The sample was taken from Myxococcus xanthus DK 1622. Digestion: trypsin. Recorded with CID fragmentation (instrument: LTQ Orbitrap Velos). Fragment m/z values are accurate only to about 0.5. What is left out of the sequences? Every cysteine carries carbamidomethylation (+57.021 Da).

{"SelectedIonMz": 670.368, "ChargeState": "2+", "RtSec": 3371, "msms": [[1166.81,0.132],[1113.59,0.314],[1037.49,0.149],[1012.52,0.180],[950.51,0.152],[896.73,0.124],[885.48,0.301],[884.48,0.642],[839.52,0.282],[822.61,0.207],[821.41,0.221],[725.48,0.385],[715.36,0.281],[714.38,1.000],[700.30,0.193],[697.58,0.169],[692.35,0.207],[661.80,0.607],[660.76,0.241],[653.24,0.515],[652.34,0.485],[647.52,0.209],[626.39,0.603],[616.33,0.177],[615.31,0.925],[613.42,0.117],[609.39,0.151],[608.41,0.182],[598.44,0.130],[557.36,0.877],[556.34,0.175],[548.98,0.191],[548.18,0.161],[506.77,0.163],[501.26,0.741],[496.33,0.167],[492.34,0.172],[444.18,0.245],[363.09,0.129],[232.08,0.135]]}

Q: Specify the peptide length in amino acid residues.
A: It contains 13 residues.

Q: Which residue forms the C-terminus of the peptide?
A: Arginine, written R.

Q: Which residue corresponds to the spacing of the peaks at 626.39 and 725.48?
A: The observed gap, 99.09, agrees with the residue mass of valine (V), 99.07.

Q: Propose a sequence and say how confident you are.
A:
#1 LITQGIVNGPDGR	99%

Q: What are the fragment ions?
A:
232.08,y2
444.18,y4
496.33,b5-NH3
501.26,y5
506.77,y10 2+
557.36,y11 2+
598.44,a6
608.41,b6-H2O
615.31,y6
616.33,y6 M+1
626.39,b6
661.80,precursor-H2O 2+
714.38,y7
715.36,y7 M+1
725.48,b7
821.41,b8-H2O
839.52,b8
884.48,y9
885.48,y9 M+1
1012.52,y10
1113.59,y11